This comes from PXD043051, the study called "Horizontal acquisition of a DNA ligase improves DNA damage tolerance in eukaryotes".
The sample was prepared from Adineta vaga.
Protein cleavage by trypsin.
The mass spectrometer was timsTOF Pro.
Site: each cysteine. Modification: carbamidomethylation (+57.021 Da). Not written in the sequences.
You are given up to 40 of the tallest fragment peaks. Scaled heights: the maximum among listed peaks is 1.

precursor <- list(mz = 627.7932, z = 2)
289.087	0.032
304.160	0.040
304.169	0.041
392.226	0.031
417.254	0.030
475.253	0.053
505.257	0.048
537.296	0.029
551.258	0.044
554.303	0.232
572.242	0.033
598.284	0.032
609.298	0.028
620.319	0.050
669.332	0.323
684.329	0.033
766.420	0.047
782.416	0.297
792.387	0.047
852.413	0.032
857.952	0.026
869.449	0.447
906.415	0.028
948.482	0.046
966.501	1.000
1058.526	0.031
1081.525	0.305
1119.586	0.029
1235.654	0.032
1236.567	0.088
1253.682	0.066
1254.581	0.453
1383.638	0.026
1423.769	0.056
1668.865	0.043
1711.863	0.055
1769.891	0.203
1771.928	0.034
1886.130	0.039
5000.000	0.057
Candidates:
1) (+42.01)-MDPSIDHIER, 99%
Precursor error: +0.6 ppm
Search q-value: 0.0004
Observed mass: 1253.572 Da
Residues whose order the peaks leave open: H7-I8, E9-R10
Annotated peaks: 289.087 b2, 304.160 y2, 554.303 y4, 669.332 y5, 782.416 y6, 852.413 y7-NH3, 869.449 y7, 948.482 y8-H2O, 966.501 y8, 1081.525 y9, 1254.581 p